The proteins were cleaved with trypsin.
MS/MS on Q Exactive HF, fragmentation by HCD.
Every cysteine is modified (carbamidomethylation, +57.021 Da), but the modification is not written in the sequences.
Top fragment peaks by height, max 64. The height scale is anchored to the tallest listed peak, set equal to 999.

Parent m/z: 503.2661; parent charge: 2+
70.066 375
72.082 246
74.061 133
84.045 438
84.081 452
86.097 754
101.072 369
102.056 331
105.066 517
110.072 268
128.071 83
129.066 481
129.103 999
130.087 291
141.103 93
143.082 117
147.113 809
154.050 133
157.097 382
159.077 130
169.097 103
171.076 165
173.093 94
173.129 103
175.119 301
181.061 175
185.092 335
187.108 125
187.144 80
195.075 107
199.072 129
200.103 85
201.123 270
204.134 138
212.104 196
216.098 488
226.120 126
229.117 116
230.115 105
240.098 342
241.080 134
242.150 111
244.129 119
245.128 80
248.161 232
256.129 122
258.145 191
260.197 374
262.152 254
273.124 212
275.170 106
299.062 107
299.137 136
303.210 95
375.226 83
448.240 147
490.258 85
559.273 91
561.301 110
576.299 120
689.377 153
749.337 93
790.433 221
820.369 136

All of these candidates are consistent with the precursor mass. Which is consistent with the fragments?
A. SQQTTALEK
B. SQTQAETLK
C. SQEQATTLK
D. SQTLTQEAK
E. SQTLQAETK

Answer: E

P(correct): 0.99
Interpreted peaks: {"imm. T": 74.06, "imm. E-H2O": 84.05, "imm. K-NH3": 84.08, "imm. L/I": 86.10, "imm. Q": 101.07, "imm. E": 102.06, "y(1)-H2O": 129.10, "y(1)-NH3": 130.09, "y(1)": 147.11, "b(2)-NH3": 199.07, "b(2)": 216.10, "y(2)": 248.16, "b(3)-H2O": 299.14, "y(4)": 448.24, "y(5)-NH3": 559.27, "y(5)": 576.30, "y(6)": 689.38, "y(7)": 790.43}